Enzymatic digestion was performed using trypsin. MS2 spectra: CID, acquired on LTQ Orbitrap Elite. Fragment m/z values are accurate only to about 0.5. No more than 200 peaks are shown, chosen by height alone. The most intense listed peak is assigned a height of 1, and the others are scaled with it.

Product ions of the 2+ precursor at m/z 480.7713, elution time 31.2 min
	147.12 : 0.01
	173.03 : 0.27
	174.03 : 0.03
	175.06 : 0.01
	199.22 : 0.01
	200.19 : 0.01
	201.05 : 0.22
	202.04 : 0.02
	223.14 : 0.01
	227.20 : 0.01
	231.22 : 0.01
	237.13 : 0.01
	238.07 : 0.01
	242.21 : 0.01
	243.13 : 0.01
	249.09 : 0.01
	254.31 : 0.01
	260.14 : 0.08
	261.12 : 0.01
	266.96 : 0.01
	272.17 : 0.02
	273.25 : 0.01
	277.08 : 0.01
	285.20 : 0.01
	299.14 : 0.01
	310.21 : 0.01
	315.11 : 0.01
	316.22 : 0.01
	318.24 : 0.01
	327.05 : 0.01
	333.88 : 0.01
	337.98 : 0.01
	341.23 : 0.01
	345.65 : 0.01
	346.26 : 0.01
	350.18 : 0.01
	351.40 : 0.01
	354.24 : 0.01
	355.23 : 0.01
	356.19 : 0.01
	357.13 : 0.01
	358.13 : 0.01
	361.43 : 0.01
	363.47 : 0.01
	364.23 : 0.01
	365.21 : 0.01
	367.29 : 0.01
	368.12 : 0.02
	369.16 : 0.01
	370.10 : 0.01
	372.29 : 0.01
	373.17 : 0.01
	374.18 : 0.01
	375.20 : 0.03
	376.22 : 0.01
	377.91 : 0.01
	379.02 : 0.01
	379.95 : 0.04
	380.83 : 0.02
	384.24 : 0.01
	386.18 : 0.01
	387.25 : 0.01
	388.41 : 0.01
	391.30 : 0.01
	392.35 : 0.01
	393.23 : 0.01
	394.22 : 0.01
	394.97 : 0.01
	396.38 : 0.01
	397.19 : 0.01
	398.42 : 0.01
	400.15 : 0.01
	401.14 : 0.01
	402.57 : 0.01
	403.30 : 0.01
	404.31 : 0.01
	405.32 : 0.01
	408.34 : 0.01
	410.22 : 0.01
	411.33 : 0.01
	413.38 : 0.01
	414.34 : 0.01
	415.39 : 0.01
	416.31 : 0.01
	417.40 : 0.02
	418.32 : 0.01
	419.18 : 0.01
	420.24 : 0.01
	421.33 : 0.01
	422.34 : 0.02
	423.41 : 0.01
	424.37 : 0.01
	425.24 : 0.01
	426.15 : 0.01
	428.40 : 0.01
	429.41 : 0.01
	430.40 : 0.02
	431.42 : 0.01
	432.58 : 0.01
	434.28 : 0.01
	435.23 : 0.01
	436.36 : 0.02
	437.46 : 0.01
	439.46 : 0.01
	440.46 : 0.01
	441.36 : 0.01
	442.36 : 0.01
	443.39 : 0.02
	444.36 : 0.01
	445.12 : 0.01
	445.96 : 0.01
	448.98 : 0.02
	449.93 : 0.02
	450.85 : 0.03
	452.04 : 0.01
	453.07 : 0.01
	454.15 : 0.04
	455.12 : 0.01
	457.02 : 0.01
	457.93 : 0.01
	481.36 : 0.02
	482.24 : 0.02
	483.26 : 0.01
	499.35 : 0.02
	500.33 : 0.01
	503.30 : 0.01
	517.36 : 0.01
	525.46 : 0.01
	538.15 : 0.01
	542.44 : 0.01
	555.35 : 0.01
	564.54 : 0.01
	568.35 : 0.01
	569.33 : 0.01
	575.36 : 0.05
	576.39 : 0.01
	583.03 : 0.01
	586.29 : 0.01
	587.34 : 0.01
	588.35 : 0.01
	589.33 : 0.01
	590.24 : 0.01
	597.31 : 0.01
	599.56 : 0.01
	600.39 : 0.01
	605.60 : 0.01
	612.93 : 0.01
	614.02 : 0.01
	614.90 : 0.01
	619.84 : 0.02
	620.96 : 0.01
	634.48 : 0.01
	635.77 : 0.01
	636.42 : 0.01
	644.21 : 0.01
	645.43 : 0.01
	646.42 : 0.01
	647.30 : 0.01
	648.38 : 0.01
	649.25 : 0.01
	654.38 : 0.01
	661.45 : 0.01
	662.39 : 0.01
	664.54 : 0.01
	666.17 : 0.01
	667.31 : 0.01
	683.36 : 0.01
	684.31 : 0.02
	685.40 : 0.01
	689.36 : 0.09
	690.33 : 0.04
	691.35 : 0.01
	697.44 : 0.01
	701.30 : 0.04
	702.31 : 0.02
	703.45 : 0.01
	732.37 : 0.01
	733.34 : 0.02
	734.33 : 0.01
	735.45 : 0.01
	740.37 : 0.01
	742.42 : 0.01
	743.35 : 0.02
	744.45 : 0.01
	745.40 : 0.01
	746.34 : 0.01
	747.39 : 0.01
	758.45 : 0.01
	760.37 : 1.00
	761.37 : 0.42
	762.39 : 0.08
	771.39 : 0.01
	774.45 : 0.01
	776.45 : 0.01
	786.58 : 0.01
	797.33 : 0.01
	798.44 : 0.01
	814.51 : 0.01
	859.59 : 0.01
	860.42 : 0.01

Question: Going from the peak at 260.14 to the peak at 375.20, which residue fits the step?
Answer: Peak-to-peak difference 115.06; matches aspartate (D), residue mass 115.03.

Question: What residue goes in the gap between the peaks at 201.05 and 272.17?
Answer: The spacing of 71.12 matches alanine (A), whose residue mass is 71.04.

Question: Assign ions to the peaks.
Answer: {"173.03": "a2+", "201.05": "b2+", "260.14": "y2+", "272.17": "b3+", "368.12": "b4-H2O+", "375.20": "y3+", "499.35": "b5+", "575.36": "y5+", "576.39": "y5+ M+1", "689.36": "y6+", "690.33": "y6+ M+1", "701.30": "b7+", "702.31": "b7+ M+1", "743.35": "y7-NH3+", "744.45": "y7-NH3+ M+1", "760.37": "y7+", "761.37": "y7+ M+1"}

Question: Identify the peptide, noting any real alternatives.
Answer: TVANLSDLK
Confidence: 0.99

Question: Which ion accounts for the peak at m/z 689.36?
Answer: The ion observed at m/z 689.36 is y6+. It represents the last 6 residues (NLSDLK), charge 1+.